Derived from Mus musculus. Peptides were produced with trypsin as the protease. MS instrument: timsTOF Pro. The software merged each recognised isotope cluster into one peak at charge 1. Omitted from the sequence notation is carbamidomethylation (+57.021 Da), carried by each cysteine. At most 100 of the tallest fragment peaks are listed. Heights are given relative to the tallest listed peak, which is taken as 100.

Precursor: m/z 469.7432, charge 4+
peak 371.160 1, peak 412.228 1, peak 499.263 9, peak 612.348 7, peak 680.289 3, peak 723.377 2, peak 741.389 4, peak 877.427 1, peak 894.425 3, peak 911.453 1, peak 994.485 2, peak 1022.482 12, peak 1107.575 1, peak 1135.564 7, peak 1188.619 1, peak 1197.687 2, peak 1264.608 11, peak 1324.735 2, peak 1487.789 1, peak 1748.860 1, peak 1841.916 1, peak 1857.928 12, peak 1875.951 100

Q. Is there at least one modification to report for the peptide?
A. Reportable modification: yes; hydroxyisobutyrylation on K6.

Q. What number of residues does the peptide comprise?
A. Residues: 14.

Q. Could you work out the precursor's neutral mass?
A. Take the m/z, subtract 1.00728, multiply what remains by 4, and you get 1874.944 Da.

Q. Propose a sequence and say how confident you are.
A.
1. HNHYQK[+86.0368]QLEISHQK (fairly confident, 90%)

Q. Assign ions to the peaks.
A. y3 = 412.228, y4 = 499.263, y5 = 612.348, y6 = 741.389, y10 = 1324.735, y11 = 1487.789, b5 = 680.289, b6 = 894.425, b7 = 1022.482, b8 = 1135.564, b9 = 1264.608, y6-H2O = 723.377, b3-H2O = 371.160, a7 = 994.485, a8 = 1107.575, precursor = 1875.951

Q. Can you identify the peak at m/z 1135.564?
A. Peak m/z 1135.564 -> b8: the first 8 residues (HNHYQKQL), charge 1+.